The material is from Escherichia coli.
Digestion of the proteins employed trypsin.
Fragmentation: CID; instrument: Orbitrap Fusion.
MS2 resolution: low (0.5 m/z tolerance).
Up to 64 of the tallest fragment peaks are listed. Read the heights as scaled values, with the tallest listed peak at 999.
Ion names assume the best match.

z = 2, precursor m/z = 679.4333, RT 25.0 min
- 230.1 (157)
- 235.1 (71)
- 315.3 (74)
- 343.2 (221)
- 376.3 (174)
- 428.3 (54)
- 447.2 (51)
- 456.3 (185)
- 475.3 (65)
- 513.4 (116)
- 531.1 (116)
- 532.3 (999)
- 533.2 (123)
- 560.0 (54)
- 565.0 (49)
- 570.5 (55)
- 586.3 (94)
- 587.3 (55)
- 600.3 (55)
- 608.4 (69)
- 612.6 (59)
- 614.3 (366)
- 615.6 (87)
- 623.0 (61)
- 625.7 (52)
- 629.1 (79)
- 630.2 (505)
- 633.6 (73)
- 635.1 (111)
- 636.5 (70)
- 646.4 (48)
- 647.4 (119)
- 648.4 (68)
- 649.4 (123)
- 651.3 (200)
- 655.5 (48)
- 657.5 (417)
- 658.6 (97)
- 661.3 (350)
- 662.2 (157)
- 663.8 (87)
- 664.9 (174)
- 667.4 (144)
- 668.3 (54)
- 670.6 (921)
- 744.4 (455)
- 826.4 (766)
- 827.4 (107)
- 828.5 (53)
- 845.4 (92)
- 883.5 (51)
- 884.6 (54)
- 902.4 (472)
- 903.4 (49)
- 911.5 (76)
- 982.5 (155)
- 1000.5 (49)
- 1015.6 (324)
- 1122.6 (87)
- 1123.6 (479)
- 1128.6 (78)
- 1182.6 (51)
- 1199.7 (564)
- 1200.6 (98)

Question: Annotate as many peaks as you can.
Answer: {"y1": 376.3, "y2": 475.3, "y3": 532.3, "y4": 647.4, "y5": 744.4, "y6": 845.4, "y7": 902.4, "y8": 1015.6, "b1": 343.2, "b2": 456.3, "b3": 513.4, "b4": 614.3, "b6": 826.4, "b7": 883.5, "b8": 982.5, "y7-H2O": 884.6, "a2": 428.3, "a4": 586.3, "parent-H2O++": 670.6, "y3 isotope": 533.2, "b6 isotope": 827.4, "y7 isotope": 903.4}

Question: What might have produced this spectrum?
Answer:
#1 (tmt)-LIGTPDGVK(tmt) [99%]

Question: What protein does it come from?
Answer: Ribose-5-phosphate isomerase A (rpiA, P0A7Z2), residues 207 to 215.

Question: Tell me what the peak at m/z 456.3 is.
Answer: Assignment for m/z 456.3: b2, i.e. the first 2 residues (LI), charge 1+.

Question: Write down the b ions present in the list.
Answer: b1, b2, b3, b4, b6, b7 and b8.